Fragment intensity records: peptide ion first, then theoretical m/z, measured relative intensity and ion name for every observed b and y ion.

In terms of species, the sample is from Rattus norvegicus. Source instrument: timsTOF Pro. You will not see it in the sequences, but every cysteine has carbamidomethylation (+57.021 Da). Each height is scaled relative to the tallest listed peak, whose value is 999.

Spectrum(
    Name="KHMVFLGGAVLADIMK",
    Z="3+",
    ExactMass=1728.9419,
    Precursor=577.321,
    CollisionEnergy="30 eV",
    ions={
    278.153: (195, "y2"),
    391.237: (760, "y3"),
    471.255: (999, "b9^2+"),
    577.301: (803, "y5"),
    643.338: (912, "b5"),
    690.385: (727, "y6"),
    789.454: (119, "y7"),
    813.444: (640, "b7"),
    860.491: (369, "y8"),
    870.465: (771, "b8"),
    917.512: (434, "y9"),
    941.503: (630, "b9"),
    974.534: (119, "y10"),
    1040.571: (478, "b10")
}
)

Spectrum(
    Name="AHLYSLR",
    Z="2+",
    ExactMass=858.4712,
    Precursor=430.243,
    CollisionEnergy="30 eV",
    ions={
    209.103: (638, "b2"),
    322.187: (339, "b3"),
    485.251: (299, "b4"),
    538.298: (758, "y4"),
    572.283: (290, "b5"),
    651.382: (999, "y5"),
    685.367: (196, "b6"),
    788.441: (205, "y6")
}
)

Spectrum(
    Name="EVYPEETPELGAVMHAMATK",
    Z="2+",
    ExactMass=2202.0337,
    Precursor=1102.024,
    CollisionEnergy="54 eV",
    ions={
    229.118: (586, "b2"),
    392.182: (999, "b3"),
    450.238: (284, "y4"),
    489.234: (760, "b4"),
    658.334: (458, "y6"),
    747.320: (376, "b6"),
    789.375: (825, "y7"),
    848.367: (651, "b7"),
    1016.502: (431, "y10"),
    1129.586: (669, "y11"),
    1187.547: (92, "b10"),
    1355.681: (192, "y13"),
    1456.729: (92, "y14")
}
)

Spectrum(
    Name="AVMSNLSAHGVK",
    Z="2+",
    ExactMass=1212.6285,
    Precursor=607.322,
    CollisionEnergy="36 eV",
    ions={
    302.153: (388, "b3"),
    303.203: (939, "y3"),
    389.185: (529, "b4"),
    440.262: (403, "y4"),
    503.228: (485, "b5"),
    511.299: (186, "y5"),
    598.331: (999, "y6"),
    616.312: (410, "b6"),
    711.415: (708, "y7"),
    825.458: (686, "y8"),
    912.490: (365, "y9"),
    1043.530: (775, "y10")
}
)

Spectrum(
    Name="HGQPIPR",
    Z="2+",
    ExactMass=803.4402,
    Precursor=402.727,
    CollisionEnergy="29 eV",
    ions={
    195.088: (111, "b2"),
    272.172: (151, "y2"),
    323.146: (184, "b3"),
    385.256: (79, "y3"),
    420.199: (45, "b4"),
    482.309: (475, "y4"),
    533.283: (183, "b5"),
    610.367: (296, "y5"),
    667.389: (999, "y6")
}
)